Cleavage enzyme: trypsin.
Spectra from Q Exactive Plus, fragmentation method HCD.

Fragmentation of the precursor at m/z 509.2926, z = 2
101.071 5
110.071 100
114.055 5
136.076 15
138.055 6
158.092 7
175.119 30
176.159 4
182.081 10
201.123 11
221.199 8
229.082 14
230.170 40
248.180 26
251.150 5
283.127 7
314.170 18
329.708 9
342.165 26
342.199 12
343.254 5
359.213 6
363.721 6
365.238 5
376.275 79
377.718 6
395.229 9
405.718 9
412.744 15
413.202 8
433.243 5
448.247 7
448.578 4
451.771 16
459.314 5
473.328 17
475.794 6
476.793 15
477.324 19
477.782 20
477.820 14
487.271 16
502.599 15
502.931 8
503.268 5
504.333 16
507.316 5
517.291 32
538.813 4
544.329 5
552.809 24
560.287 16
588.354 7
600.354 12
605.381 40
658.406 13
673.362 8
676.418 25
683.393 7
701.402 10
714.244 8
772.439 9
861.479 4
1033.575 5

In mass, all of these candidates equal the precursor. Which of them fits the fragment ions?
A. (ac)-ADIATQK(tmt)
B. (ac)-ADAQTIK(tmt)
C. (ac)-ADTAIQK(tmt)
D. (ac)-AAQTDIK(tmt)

(ac)-ADIATQK(tmt), option A. b and y ions matched to peaks: 8 for A, 3 for B, 4 for C and 2 for D.

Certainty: 0.99
Peak annotations: 101.071 = Imm-Q | 114.055 = b1 | 229.082 = b2 | 230.170 = intact tag | 314.170 = a3 | 329.708 = y4-H2O^2 | 342.165 = b3 | 376.275 = y1 | 413.202 = b4 | 504.333 = y2 | 588.354 = y3-NH3 | 605.381 = y3 | 658.406 = y4-H2O | 676.418 = y4